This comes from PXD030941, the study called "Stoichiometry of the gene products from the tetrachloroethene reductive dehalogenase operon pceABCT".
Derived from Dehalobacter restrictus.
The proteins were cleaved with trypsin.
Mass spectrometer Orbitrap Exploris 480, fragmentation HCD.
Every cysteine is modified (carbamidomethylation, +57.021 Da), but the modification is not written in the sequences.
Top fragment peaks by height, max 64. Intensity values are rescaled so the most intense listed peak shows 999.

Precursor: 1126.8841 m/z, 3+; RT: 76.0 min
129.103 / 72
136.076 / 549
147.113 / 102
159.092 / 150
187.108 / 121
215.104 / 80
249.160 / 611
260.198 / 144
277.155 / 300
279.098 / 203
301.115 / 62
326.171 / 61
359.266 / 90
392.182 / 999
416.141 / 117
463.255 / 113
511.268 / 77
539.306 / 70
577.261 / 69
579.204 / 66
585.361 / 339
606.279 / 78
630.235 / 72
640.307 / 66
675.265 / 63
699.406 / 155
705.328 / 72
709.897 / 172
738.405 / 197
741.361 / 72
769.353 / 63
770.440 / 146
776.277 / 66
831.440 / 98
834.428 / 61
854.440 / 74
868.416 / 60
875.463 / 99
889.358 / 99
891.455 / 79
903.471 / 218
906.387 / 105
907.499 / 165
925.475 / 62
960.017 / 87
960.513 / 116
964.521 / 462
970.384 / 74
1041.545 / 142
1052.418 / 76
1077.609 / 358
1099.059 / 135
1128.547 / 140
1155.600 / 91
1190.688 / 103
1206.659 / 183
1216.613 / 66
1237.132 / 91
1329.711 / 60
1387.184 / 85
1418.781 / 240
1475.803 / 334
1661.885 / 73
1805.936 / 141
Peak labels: 147.113 is y1 +K, 260.198 is y2 +L, 359.266 is y3 +V, 585.361 is y5 +PE, 699.406 is y6 +N, 770.440 is y7 +A, 907.499 is y8 +H, 964.521 is y9 +G, 1077.609 is y10 +L, 539.306 is y10²⁺, 1190.688 is y11 +I, 1418.781 is y13 +PM, 709.897 is y13²⁺, 1475.803 is y14 +G, 738.405 is y14²⁺, 1661.885 is y15 +W, 831.440 is y15²⁺, 1805.936 is y17 +GS, 903.471 is y17²⁺, 960.017 is y18²⁺ +I, 1041.545 is y19²⁺ +Y, 1099.059 is y20²⁺ +D, 1155.600 is y21²⁺ +I, 1237.132 is y22²⁺ +Y, 1387.184 is y25²⁺ +GNE, 277.155 is b2 +LY, 392.182 is b3 +D, 606.279 is b5 +VD, 906.387 is b8 +GNE, 129.103 is y1-H2O, 889.358 is b8-NH3, 1052.418 is b9-NH3, 249.160 is a2, 187.108 is internal-DV-CO, 215.104 is internal-DV, 279.098 is internal-YD, 301.115 is internal-GNE, 326.171 is internal-PEV, 416.141 is internal-DGNE, 136.076 is Y immonium, 159.092 is W immonium, 960.513 is y18²⁺ iso1
Proposed peptide: LYDVDGNEYIDYIGSWGPMILGHANPEVLK, probability 99%
Monoisotopic mass: 3377.6278 Da; Precursor error: +0.8 ppm; Share of listed intensity explained: 82%; Backbone bonds with an ion: 22 of 29; From protein: Glutamate-1-semialdehyde 2,1-aminomutase (hemL, A0A857DP79); Protein positions: 43-72; Organism: Dehalobacter restrictus; Observed mass: 3377.630 Da